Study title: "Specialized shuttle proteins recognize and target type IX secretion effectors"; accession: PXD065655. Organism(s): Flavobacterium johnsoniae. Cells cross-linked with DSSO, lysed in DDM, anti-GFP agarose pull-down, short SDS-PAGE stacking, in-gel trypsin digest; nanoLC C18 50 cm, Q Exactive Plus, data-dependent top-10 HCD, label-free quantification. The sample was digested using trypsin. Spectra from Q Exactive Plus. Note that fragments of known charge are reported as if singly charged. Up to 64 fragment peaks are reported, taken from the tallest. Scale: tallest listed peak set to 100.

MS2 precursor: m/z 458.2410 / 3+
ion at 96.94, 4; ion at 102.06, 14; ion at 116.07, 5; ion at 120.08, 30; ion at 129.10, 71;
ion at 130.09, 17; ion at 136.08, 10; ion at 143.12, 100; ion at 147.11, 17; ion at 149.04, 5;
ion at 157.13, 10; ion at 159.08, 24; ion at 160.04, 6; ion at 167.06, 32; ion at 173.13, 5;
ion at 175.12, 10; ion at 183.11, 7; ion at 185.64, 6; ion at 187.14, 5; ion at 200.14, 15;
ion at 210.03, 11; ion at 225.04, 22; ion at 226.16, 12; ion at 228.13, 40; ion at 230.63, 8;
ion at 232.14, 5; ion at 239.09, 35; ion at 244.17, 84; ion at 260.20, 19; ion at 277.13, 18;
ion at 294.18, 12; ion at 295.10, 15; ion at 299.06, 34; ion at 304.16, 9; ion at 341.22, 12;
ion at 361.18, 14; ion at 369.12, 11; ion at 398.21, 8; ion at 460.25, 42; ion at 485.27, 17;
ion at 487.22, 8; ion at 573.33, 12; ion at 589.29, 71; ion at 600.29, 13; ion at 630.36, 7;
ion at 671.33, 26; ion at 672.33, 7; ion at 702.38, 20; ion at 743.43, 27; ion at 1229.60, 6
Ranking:
1. DAGKDIALEVE(cam)R | 0.70
Observed mass: 1371.701 Da
Identified fragments:
immonium E	102.06
a2	159.08
y1	175.12
y3²⁺	230.63
y2	361.18
y3	460.25
b5	487.22
y4	589.29
b6	600.29
b7	671.33
y5	702.38